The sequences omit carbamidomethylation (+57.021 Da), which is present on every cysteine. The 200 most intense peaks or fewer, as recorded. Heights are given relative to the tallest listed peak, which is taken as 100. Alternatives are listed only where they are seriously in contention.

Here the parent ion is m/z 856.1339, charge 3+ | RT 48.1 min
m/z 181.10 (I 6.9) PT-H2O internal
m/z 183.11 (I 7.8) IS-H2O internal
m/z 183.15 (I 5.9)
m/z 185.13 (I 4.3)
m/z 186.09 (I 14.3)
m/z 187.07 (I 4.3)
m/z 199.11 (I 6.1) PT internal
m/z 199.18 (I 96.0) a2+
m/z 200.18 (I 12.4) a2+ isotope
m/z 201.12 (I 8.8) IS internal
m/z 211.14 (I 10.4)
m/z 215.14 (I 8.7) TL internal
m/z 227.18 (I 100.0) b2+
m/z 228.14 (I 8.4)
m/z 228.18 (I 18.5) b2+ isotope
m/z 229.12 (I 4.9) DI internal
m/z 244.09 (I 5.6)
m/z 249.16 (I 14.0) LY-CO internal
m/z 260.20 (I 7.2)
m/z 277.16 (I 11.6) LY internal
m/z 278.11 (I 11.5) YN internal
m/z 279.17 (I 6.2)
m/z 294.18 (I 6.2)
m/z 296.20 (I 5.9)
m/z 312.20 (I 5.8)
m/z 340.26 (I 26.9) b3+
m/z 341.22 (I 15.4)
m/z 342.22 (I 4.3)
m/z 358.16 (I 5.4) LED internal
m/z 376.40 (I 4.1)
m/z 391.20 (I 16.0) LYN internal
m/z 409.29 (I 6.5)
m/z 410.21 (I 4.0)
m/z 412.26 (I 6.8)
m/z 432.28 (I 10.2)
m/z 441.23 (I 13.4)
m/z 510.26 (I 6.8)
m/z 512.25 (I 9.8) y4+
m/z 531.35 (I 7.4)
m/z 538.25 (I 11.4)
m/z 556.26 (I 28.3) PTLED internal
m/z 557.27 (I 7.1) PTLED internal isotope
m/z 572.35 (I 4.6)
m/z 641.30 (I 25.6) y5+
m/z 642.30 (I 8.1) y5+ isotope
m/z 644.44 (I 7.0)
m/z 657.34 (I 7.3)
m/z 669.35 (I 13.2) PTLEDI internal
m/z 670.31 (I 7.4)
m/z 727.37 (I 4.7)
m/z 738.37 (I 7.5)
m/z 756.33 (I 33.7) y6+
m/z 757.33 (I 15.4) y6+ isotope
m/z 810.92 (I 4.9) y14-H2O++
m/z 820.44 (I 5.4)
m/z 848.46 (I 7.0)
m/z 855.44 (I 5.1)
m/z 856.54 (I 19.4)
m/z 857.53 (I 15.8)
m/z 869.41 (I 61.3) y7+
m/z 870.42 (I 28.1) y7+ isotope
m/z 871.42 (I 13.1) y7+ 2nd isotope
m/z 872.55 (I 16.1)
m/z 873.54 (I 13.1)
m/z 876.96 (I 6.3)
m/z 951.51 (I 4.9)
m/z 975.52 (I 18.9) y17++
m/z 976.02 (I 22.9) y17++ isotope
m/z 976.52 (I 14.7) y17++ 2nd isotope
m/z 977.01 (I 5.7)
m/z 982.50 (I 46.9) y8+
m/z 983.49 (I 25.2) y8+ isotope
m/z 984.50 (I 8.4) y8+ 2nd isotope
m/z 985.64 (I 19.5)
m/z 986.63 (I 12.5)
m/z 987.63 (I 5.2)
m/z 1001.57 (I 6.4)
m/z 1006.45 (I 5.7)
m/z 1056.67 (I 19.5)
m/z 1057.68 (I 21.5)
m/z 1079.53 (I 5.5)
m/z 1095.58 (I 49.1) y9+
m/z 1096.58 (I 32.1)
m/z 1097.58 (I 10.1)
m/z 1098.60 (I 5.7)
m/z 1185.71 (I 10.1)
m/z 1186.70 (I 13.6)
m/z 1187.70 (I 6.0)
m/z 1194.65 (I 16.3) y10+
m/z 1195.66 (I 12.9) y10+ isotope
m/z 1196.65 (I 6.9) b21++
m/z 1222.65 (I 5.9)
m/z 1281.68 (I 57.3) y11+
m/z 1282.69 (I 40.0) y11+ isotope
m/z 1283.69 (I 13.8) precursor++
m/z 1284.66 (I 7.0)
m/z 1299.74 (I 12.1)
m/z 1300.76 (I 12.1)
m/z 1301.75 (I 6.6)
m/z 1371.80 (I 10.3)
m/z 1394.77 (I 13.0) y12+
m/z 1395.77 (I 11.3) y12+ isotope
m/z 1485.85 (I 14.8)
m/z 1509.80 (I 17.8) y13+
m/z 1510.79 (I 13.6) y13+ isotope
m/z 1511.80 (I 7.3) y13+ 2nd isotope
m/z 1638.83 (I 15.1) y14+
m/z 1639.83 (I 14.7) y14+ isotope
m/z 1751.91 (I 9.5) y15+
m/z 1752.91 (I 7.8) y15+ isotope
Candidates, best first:
- LLLYNPTLEDISVLIIDEAHER | 99%
Neutral mass: 2565.380 Da
Order not shown by the fragments: Y4-N5, P6-T7, A19-E21

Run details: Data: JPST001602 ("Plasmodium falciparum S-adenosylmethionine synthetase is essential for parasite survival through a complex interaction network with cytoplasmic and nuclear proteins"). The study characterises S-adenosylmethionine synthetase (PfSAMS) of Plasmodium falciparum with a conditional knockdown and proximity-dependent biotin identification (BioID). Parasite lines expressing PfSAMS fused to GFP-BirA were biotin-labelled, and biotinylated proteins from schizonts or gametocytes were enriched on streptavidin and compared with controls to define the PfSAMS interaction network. Sample conditions: organism: Plasmodium falciparum; strain: NF54; extract: streptavidin pull-down of biotinylated proteins; method: nanoLC-MS/MS Orbitrap Exploris 480 DDA positive mode. Protein cleavage by trypsin. Fragmentation by HCD.